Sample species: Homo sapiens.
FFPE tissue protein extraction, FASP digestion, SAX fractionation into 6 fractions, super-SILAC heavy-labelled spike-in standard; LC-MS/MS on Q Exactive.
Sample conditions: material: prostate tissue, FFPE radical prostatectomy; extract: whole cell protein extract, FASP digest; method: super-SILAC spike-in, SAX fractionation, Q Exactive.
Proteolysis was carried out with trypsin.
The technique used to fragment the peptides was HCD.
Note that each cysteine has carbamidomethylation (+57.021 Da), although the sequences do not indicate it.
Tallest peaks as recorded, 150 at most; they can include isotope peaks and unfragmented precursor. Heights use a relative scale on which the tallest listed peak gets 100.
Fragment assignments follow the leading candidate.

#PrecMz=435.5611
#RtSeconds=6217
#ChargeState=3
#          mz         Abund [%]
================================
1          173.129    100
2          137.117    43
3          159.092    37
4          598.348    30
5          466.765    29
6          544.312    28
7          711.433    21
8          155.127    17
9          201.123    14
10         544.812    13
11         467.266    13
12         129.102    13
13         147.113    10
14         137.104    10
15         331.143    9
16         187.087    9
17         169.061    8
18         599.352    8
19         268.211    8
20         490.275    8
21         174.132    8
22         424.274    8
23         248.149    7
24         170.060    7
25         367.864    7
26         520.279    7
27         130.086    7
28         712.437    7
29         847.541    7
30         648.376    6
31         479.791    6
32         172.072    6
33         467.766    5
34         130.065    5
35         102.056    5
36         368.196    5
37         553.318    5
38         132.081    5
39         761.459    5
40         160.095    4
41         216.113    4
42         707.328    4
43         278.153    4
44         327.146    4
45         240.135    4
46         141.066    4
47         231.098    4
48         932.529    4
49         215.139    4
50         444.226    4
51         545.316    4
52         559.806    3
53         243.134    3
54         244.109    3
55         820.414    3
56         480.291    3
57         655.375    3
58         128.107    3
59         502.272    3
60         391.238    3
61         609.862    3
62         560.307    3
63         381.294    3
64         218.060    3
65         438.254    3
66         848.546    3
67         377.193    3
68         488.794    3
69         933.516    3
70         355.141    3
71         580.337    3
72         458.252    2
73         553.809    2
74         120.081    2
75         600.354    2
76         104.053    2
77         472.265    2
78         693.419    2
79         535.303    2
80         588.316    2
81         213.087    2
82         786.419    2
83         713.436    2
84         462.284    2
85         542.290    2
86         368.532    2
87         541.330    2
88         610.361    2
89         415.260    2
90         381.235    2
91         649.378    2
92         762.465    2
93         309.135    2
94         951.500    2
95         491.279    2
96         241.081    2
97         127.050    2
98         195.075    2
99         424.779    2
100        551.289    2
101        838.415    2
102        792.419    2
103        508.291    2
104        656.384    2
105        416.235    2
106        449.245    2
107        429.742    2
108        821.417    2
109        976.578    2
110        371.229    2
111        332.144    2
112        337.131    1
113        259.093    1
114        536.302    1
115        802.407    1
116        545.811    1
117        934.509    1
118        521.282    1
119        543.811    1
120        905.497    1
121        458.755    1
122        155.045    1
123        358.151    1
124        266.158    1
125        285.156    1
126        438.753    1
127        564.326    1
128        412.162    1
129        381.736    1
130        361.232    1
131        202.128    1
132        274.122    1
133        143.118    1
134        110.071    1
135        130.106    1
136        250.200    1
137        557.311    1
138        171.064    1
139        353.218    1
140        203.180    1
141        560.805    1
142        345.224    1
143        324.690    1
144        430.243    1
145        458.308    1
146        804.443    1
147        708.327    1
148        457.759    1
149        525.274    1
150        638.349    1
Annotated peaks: W immonium (159.09); y8++ (466.77); y8++ iso1 (467.27); y1-H2O+ (129.10); y1+ (147.11); b2-H2O+ (169.06); y4+ (520.28); y1-NH3+ (130.09); y5+ (648.38); y8++ iso2 (467.77); a1+ (102.06); y6+ (761.46); W immonium iso1 (160.10); y2+ (278.15); y8+ (932.53); y9++ (559.81); y4-H2O+ (502.27); y3+ (391.24); y9++ iso1 (560.31); y7++ (438.25); b3-H2O+ (355.14); y8-NH3++ (458.25); M immonium (104.05); y10++ (588.32); y6++ (381.24); y5+ iso1 (649.38); y6+ iso1 (762.47); y9-NH3++ (551.29); y7-NH3++ (429.74); int. LKE (371.23); y4+ iso1 (521.28); y8-NH3++ iso1 (458.76); int. WGN (358.15); int. GNL (285.16); y7++ iso1 (438.75); b4-H2O+ (412.16); y6++ iso1 (381.74); y1-H2O+ iso1 (130.11); int. LKE-H2O (353.22); y9++ iso2 (560.81); y5++ (324.69); y7-NH3++ iso1 (430.24); y8-H2O++ (457.76)
Call: EGWGNLKELMK (very strong, 99%)
Chemical formula: C58H93N15O17S | Backbone bonds with an ion: 10 of 10 | Source protein: Acyl-coenzyme A synthetase ACSM3, mitochondrial (ACSM3, Q53FZ2) | Species: Homo sapiens